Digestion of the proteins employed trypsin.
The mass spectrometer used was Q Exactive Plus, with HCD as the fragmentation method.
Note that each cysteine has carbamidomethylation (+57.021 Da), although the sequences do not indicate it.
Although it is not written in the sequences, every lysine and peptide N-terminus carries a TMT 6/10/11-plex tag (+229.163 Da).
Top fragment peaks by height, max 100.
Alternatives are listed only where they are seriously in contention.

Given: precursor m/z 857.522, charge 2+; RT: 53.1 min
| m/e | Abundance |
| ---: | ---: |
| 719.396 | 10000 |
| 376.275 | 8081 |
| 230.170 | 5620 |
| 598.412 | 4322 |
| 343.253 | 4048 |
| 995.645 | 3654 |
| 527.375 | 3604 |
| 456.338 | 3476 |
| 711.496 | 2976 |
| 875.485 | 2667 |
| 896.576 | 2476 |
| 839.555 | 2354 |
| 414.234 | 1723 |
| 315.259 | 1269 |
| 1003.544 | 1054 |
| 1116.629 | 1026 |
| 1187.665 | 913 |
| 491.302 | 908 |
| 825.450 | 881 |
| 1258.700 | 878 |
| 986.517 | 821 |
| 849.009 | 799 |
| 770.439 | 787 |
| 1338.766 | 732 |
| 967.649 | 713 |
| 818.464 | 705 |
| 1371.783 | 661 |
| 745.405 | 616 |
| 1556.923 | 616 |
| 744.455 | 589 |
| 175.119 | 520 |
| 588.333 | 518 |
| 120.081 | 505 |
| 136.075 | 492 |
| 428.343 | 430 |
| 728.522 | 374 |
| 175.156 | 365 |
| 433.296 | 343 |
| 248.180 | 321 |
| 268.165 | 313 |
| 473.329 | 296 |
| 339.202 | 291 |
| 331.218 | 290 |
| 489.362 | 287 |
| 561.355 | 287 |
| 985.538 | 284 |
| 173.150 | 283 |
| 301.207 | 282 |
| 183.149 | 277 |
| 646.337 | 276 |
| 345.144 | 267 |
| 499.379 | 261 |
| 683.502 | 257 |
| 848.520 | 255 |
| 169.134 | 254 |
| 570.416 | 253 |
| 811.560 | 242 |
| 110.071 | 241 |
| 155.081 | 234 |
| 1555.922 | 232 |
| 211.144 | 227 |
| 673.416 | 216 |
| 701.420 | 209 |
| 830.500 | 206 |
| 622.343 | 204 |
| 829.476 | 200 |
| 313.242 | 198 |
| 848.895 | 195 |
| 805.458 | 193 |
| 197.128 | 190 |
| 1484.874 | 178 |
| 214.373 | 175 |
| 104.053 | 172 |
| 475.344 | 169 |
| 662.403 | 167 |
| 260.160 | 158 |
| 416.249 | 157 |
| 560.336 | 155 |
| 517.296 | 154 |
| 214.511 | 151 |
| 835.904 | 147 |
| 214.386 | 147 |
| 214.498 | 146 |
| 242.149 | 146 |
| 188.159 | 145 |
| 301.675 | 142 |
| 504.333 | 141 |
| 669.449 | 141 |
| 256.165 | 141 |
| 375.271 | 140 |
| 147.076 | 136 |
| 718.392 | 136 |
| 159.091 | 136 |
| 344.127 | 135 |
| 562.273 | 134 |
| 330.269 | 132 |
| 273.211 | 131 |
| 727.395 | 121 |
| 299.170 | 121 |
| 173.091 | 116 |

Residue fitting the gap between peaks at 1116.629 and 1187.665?
Here the gap is 71.036, a match for alanine (A) with its residue mass of 71.037.

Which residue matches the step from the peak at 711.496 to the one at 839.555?
The difference is 128.059, which corresponds to glutamine (Q), residue mass 128.059.

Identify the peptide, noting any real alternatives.
LLAALQGVPMDK
Confidence: 99%

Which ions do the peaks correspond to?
{"104.053": "Imm-M", "169.134": "VP-CO internal", "197.128": "VP internal", "230.170": "intact tag", "242.149": "LQ internal", "256.165": "LAA internal", "299.170": "LQG internal", "315.259": "a1+", "343.253": "b1+", "344.127": "PMD internal", "376.275": "y1+", "428.343": "a2+", "456.338": "b2+", "491.302": "y2+", "499.379": "a3+", "527.375": "b3+", "570.416": "a4+", "598.412": "b4+", "622.343": "y3+", "683.502": "a5+", "711.496": "b5+", "719.396": "y4+", "811.560": "a6+", "818.464": "y5+", "839.555": "b6+", "848.520": "precursor-H2O++", "849.009": "precursor-NH3++", "875.485": "y6+", "896.576": "b7+", "967.649": "a8+", "985.538": "y7-H2O+", "986.517": "y7-NH3+", "995.645": "b8+", "1003.544": "y7+", "1116.629": "y8+", "1187.665": "y9+", "1258.700": "y10+", "1338.766": "b11+", "1371.783": "y11+"}

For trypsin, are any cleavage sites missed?
No, none.

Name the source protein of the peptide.
dITP/XTP pyrophosphatase (DQK91_03315, A0A6P1ZMX4), residues 111 to 122 (other genes whose proteins hold it: 1).

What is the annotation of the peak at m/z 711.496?
Ion b5+ is the peak at m/z 711.496: the first 5 residues (LLAAL), charge 1+.